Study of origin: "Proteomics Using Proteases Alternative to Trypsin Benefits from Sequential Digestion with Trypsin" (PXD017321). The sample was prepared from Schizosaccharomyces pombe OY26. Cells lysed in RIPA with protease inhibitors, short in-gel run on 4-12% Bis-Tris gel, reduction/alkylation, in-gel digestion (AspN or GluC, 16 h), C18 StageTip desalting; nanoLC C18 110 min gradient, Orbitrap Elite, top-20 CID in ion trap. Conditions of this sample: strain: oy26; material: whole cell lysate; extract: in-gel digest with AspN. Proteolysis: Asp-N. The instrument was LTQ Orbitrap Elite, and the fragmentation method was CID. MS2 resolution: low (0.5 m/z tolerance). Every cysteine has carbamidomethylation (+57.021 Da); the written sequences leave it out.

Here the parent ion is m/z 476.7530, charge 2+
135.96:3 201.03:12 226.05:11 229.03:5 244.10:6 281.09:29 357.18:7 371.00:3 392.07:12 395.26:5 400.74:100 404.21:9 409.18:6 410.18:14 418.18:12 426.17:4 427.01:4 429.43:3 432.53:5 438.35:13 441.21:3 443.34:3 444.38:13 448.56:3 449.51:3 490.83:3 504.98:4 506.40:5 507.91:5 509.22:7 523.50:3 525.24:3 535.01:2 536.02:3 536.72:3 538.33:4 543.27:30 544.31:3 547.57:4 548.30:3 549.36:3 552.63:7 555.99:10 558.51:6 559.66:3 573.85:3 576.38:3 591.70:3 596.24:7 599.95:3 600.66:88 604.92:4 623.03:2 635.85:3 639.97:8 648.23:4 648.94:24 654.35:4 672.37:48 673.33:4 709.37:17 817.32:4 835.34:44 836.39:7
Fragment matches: {"281.09": "y2", "410.18": "y3", "509.22": "y4", "596.24": "y5", "709.37": "y6", "244.10": "b2", "357.18": "b3", "543.27": "b5", "672.37": "b6", "835.34": "b7", "418.18": "b7++", "392.07": "y3-H2O", "226.05": "b2-H2O", "426.17": "b4-H2O", "525.24": "b5-H2O", "654.35": "b6-H2O", "817.32": "b7-H2O", "135.96": "Imm-Y", "544.31": "b5 isotope", "673.33": "b6 isotope", "836.39": "b7 isotope"}
ID: DKISVEYV
Certainty: 0.99
Mods: none | Formula: C43H69N9O15 | Error: +0.1 ppm | Explained intensity: 41% | Protein match: Eukaryotic translation initiation factor 3 subunit A (tif32, O74760) | Protein positions: 110-117 | Taxon: Schizosaccharomyces pombe | Measured neutral mass: 951.491 Da | Residues whose order the peaks leave open: D1-K2